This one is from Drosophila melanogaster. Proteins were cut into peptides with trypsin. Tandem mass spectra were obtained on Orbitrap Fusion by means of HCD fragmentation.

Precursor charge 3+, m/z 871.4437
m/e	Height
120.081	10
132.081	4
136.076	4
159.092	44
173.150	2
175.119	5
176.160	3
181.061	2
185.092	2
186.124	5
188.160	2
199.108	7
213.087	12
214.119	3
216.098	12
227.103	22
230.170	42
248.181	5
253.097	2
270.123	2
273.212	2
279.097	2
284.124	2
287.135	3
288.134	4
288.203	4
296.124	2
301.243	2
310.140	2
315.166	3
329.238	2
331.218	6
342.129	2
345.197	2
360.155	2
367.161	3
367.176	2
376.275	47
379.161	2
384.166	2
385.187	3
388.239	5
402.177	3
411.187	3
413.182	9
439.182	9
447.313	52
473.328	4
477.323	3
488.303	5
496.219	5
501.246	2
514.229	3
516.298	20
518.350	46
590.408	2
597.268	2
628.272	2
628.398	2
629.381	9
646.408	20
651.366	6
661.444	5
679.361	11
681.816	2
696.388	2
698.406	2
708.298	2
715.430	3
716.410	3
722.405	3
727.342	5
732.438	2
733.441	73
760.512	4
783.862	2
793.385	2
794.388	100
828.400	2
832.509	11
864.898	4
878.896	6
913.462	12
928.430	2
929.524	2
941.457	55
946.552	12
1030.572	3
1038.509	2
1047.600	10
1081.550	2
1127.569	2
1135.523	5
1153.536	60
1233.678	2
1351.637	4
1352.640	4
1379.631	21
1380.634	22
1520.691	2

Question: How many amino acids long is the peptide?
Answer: Length: 19 residues.

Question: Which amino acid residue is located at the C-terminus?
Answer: Lysine, i.e. K.

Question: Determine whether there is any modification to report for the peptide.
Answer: Yes; a TMT 6/10/11-plex tag on the N-terminus and a TMT 6/10/11-plex tag on K19.

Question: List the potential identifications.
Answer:
1) [+229.1629]-TGQYDFPDPEWTNVSQAAK[+229.1629], secure, 99%

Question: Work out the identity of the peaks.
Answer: {"b5": 794.388, "y5": 733.441, "b8": 1153.536, "b6": 941.457, "y2": 447.313, "y1": 376.275, "y3": 518.350, "immonium W": 159.092, "whole tag": 230.170, "internal PE": 227.103, "b10 isotope": 1380.634, "b10": 1379.631, "b3": 516.298, "y4": 646.408, "a6": 913.462, "internal TN": 216.098, "internal PD": 213.087, "y7": 946.552, "y6": 832.509, "b4": 679.361, "y8": 1047.600, "immonium F": 120.081, "internal PDPE": 439.182, "y4-NH3": 629.381, "internal PEW": 413.182, "internal PE-CO": 199.108, "b1": 331.218, "a4": 651.366, "internal NV-CO": 186.124, "b8-H2O": 1135.523, "internal PEWTNV": 727.342, "a3": 488.303, "b2": 388.239, "a10 isotope": 1352.640, "a10": 1351.637, "internal WT": 288.134, "immonium Y": 136.076, "internal TNV": 315.166, "y5-H2O": 715.430, "internal SQA": 287.135, "internal PEWT": 514.229, "internal NV": 214.119, "y8-NH3": 1030.572, "internal WTN": 402.177, "y5-NH3": 716.410, "internal WT-H2O": 270.123, "b7": 1038.509, "internal WTN-H2O": 384.166, "internal PEWTN": 628.272, "y7-NH3": 929.524, "internal DPE": 342.129, "internal PDP": 310.140, "internal YD": 279.097, "y9": 1233.678, "y4-H2O": 628.398, "internal DFP": 360.155, "internal WTNV": 501.246, "internal PD-CO": 185.092}

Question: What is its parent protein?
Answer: MAP kinase-activated protein kinase 2 (MAPk-Ak2, P49071), residues 237 to 255.